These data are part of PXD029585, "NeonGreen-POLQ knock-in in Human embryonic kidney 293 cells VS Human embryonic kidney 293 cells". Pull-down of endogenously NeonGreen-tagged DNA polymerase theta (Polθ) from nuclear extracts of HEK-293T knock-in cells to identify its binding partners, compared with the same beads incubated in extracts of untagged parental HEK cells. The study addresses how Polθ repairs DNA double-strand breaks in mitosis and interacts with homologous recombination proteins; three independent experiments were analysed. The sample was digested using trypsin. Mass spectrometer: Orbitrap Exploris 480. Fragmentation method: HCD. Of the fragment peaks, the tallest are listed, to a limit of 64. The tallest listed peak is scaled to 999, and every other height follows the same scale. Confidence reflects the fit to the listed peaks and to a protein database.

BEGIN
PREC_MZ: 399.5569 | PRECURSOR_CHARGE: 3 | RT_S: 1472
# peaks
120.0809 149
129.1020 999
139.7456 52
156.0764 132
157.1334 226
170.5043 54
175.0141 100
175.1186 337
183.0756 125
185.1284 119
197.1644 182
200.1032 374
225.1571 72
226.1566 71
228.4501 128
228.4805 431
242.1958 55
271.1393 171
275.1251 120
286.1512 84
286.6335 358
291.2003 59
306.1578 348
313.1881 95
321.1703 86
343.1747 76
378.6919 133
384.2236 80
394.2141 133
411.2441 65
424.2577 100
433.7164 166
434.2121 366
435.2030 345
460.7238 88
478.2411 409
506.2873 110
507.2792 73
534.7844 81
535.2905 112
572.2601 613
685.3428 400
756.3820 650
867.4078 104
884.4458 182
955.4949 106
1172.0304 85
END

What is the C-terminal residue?
Arginine [R].

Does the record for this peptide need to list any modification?
No modifications to list.

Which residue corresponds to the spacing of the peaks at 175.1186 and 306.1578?
The residue mass of methionine (M) is 131.0405, which matches the gap of 131.0392.

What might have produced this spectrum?
KLAQALHEMR, secure

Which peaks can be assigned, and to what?
LA-CO internal 157.13
y1 175.12
LA internal 185.13
AQ internal 200.10
b2-NH3 225.16
AQA internal 271.14
y4++ 286.63
y2 306.16
LAQ internal 313.19
y5++ 343.17
y6++ 378.69
LAQA internal 384.22
b4-NH3 424.26
y7-H2O++ 433.72
y7-NH3++ 434.21
y3 435.20
y8++ 478.24
y9++ 534.78
y4 572.26
y5 685.34
y6 756.38
y7-NH3 867.41
y7 884.45

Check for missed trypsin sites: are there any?
1 found, after K1.

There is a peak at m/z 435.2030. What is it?
What appears at m/z 435.2030 is y3, namely the last 3 residues (EMR), charge 1+.